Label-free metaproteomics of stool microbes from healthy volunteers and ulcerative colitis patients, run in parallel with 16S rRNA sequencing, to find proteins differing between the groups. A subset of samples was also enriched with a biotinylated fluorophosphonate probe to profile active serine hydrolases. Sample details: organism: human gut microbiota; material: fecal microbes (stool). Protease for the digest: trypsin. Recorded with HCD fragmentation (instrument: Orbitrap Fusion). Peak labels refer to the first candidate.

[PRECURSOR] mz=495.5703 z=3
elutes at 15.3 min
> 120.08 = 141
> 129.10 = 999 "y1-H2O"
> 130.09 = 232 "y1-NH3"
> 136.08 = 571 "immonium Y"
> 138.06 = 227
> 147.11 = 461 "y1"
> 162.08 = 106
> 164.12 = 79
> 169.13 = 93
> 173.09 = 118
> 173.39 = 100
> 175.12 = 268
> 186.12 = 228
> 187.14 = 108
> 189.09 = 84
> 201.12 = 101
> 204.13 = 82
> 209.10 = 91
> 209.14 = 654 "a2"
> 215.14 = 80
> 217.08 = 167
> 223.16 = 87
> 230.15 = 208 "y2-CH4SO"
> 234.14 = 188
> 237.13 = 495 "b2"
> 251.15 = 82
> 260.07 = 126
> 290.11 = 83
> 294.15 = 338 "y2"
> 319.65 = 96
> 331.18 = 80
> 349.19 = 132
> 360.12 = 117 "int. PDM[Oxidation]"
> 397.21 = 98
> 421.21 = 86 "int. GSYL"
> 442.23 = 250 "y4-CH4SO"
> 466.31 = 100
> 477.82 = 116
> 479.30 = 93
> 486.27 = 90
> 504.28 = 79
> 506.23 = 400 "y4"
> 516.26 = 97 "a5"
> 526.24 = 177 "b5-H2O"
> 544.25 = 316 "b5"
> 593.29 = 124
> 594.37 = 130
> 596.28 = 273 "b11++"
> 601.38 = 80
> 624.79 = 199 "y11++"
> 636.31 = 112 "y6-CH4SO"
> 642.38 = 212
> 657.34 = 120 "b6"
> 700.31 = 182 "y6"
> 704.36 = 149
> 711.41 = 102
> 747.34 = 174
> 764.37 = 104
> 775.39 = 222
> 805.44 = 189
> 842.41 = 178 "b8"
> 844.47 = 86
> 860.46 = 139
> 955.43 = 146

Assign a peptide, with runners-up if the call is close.
HVGSYLQGHPDM[Oxidation]K
Confidence: 0.99

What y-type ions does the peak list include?
y1, y2, y4, y6 and y11.

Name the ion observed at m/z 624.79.
The ion y11++ accounts for m/z 624.79: the last 11 residues (GSYLQGHPDMK), charge 2+.

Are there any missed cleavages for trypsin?
None were missed.